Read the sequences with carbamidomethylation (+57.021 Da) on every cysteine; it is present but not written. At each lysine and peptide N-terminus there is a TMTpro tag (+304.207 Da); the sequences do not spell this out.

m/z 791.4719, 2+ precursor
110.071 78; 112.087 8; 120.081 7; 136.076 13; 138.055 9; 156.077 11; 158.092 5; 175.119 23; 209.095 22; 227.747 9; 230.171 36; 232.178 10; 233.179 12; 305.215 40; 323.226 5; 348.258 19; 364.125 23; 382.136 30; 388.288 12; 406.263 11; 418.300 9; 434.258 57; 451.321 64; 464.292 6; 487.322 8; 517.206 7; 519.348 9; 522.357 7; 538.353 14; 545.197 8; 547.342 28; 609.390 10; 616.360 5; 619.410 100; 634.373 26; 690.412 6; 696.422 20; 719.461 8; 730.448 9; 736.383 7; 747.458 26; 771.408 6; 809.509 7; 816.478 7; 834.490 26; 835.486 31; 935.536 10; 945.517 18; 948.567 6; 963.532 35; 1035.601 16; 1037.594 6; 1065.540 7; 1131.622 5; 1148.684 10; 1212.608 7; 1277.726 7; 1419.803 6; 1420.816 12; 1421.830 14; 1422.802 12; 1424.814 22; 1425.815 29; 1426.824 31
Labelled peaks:
y1 +K	451.321
y2 +A	522.357
y3 +P	619.410
y5 +SE	835.486
y6 +L	948.567
y7 +S	1035.601
y8 +I	1148.684
b1 +E	434.258
b2 +I	547.342
b3 +S	634.373
b4 +L	747.458
b5 +S	834.490
b6 +E	963.532
b8 +PA	1131.622
y4-H2O	730.448
b3-H2O	616.360
b5-H2O	816.478
b6-H2O	945.517
a1	406.263
a2	519.348
a4	719.461
a6	935.536
intact tag	305.215
Proposed sequence: EISLSEPAK, confident, 99%
Elemental formula: C58[13C]14H122N12[15N]4O22 | Calculated mass: 1580.9271 Da | Mass error: +1.4 ppm | Bond coverage: 8 of 8 | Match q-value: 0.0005 | Taxon: Homo sapiens | Neutral mass: 1580.929 Da

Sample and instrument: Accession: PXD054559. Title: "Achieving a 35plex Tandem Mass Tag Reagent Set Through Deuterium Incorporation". Species sampled: Homo sapiens. Sample conditions: material: cells. The digest was prepared with trypsin. Fragmented by HCD.